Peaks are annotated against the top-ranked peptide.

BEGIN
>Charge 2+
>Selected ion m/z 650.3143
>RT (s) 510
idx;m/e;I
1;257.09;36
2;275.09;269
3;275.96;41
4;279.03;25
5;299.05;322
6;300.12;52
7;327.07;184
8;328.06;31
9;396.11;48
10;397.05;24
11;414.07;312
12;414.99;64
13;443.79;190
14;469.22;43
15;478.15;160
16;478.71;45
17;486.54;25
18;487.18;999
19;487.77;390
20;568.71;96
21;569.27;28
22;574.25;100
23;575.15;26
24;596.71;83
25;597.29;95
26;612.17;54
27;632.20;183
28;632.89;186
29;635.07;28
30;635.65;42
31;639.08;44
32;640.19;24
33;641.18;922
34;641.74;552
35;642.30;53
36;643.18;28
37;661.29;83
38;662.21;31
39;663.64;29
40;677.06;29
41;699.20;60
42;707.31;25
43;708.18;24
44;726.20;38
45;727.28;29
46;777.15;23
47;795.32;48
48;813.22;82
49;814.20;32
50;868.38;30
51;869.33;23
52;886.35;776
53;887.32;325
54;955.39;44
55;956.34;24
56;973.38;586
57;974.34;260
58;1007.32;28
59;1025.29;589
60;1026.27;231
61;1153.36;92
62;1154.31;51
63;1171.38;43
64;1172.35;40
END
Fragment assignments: y2 (275.09), y4 (487.18), y5 (574.25), y6 (661.29), y8 (886.35), y8²⁺ (443.79), y9 (973.38), y10²⁺ (568.71), b2 (327.07), b3 (414.07), b5 (639.08), b6 (726.20), b7 (813.22), b9 (1025.29), b10 (1153.36), y2-H2O (257.09), y4-H2O (469.22), y8-H2O (868.38), y9-H2O (955.39), y9-H2O²⁺ (478.15), b3-H2O (396.11), b7-H2O (795.32), b9-H2O (1007.32), a2 (299.05), p-H2O²⁺ (641.18), b3 13C (414.99), y5 13C (575.15), b5 13C (640.19), y6 13C (662.21), b7 13C (814.20), y8 13C (887.32), y9 13C (974.34), b9 13C (1026.27), b10 13C (1154.31)
Top hit: YYSPQSSPDKK
Conf.: 0.99
Molecular formula: C58H86N14O20; Precursor mass error: -0.2 ppm; Matched intensity: 76%; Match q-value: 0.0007; Protein match: Apolipoprotein B-100 (APOB, P04114); Location: 4025-4035; Species: Homo sapiens; Observed mass: 1298.614 Da; Peptide ends: one end was not made by the enzyme

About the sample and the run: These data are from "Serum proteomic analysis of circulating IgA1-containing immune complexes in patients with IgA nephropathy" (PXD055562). Taxonomy: Homo sapiens. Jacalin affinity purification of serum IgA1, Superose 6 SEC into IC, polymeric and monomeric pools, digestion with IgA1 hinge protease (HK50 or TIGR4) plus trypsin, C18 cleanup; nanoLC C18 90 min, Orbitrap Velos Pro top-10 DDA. The enzyme used for digestion was trypsin. Mass spectrometer used: LTQ Orbitrap Velos. Fragment masses are of low resolution, good to about 0.5 m/z.